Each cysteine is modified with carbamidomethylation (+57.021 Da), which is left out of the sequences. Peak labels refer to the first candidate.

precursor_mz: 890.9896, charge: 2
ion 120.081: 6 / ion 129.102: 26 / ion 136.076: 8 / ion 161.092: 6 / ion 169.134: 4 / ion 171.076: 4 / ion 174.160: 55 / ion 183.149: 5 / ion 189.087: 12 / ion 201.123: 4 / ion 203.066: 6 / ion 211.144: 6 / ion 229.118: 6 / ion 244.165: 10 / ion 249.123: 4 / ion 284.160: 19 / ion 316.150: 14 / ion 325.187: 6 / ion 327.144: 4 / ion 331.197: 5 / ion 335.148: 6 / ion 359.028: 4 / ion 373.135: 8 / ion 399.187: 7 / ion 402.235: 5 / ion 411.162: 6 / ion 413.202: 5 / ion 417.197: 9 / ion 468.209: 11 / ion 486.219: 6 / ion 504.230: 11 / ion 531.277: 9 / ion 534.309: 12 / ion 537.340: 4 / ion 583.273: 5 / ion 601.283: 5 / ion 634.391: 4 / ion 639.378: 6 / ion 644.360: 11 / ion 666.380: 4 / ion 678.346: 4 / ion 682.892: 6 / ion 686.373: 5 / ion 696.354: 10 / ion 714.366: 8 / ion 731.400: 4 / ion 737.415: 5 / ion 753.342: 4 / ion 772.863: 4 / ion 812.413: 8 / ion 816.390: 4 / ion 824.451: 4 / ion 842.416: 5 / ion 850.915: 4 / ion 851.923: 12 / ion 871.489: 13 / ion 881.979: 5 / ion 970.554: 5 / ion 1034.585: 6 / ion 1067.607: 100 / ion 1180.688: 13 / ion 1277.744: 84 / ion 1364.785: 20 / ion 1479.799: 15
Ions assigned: 129.102 -> y1-H2O+, 161.092 -> a2+, 171.076 -> b2-H2O+, 183.149 -> int. PL-CO, 189.087 -> b2+, 201.123 -> int. SL, 203.066 -> int. DS, 211.144 -> int. PL, 229.118 -> int. LD, 244.165 -> y2+, 284.160 -> b3-H2O+, 316.150 -> int. SLD, 325.187 -> int. PVQ, 331.197 -> y3+, 399.187 -> b4-H2O+, 402.235 -> y4+, 413.202 -> int. LDSP, 417.197 -> b4+, 486.219 -> b5-H2O+, 504.230 -> b5+, 531.277 -> y5+, 534.309 -> y10++, 537.340 -> int. PVQVL, 583.273 -> b6-H2O+, 601.283 -> b6+, 634.391 -> int. PLPVQV, 639.378 -> y12++, 644.360 -> y6+, 666.380 -> int. PVQVLE, 682.892 -> y13++, 686.373 -> a7+, 696.354 -> b7-H2O+, 714.366 -> b7+, 731.400 -> y14-H2O++, 871.489 -> y8+, 881.979 -> precursor-H2O++, 970.554 -> y9+, 1067.607 -> y10+, 1180.688 -> y11+, 1277.744 -> y12+, 1364.785 -> y13+, 1479.799 -> y14+
Hits:
  TSLDSPLPVQVLEASPK | secure
Calculated monoisotopic mass: 1779.9618 Da
Share of listed intensity explained: 75%
Backbone bonds with an ion: 13 of 16
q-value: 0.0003
Measured neutral mass: 1779.965 Da

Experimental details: Protein digestion was performed with trypsin. Recorded on Q Exactive HF.